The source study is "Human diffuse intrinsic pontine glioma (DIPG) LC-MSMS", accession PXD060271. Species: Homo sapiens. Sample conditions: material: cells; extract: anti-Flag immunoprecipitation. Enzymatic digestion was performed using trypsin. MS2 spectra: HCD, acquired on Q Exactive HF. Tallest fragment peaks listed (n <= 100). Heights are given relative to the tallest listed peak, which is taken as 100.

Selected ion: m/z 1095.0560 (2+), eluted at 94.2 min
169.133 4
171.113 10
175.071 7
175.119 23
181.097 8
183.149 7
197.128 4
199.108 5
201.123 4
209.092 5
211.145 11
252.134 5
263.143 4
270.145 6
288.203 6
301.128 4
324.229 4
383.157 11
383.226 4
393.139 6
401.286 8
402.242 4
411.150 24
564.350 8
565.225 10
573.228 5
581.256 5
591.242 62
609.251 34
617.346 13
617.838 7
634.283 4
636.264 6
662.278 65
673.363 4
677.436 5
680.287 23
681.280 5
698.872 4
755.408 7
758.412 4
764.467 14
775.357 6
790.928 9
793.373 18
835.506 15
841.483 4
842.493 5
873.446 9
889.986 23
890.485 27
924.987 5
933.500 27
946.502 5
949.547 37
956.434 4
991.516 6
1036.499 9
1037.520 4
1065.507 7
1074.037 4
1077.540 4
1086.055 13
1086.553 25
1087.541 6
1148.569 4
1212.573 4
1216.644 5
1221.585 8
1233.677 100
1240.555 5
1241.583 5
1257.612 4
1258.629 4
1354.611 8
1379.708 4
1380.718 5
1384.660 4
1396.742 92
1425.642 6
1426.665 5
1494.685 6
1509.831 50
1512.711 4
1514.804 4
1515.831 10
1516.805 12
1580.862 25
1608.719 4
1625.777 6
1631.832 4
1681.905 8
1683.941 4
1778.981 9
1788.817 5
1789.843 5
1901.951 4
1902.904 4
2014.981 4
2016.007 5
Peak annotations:
| m/z | ion |
|---|---|
| 175.119 | y(1) +R |
| 288.203 | y(2) +L |
| 401.286 | y(3) +L |
| 564.350 | y(4) +Y |
| 677.436 | y(5) +L |
| 764.467 | y(6) +S |
| 835.506 | y(7) +A |
| 949.547 | y(8) +N |
| 1233.677 | y(10) +HF |
| 617.346 | y(10)++ |
| 1396.742 | y(11) +Y |
| 698.872 | y(11)++ |
| 1509.831 | y(12) +L |
| 755.408 | y(12)++ |
| 1580.862 | y(13) +A |
| 790.928 | y(13)++ |
| 1681.905 | y(14) +T |
| 1778.981 | y(15) +P |
| 889.986 | y(15)++ |
| 933.500 | y(16)++ +S |
| 209.092 | b(2) +(-17.03)-QP |
| 411.150 | b(4) +DS |
| 609.251 | b(6) +PT |
| 680.287 | b(7) +A |
| 793.373 | b(8) +L |
| 956.434 | b(9) +Y |
| 1240.555 | b(11) +HF |
| 1354.611 | b(12) +N |
| 1425.642 | b(13) +A |
| 1625.777 | b(15) +SL |
| 1788.817 | b(16) +Y |
| 2014.981 | b(18) +LL |
| 1216.644 | y(10)-NH3 |
| 1379.708 | y(11)-NH3 |
| 924.987 | y(16)-NH3++ |
| 393.139 | b(4)-H2O |
| 591.242 | b(6)-H2O |
| 662.278 | b(7)-H2O |
| 775.357 | b(8)-H2O |
| 1494.685 | b(14)-H2O |
| 1608.719 | b(15)-NH3 |
| 181.097 | a(2) |
| 383.157 | a(4) |
| 581.256 | a(6) |
| 1212.573 | a(11) |
| 1086.055 | parent-H2O++ |
| 1086.553 | parent-NH3++ |
| 171.113 | int. PT-CO |
| 199.108 | int. PT |
| 201.123 | int. SL |
| 252.134 | int. PTA-H2O |
| 270.145 | int. PTA |
| 301.128 | int. YH |
| 383.226 | int. PTAL |
| 890.485 | y(15)++ iso1 |
| 1380.718 | y(11)-NH3 iso1 |
Proposed peptide: (-17.03)-QPDSPTALYHFNASLYLLR (confident)
Chemical formula: C102H149N25O29
Calculated monoisotopic mass: 2188.0953 Da
Mass error: +1.0 ppm
Matched intensity: 79%
Bonds covered: 16 of 18
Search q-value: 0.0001
Organism: Homo sapiens
Observed mass: 2188.097 Da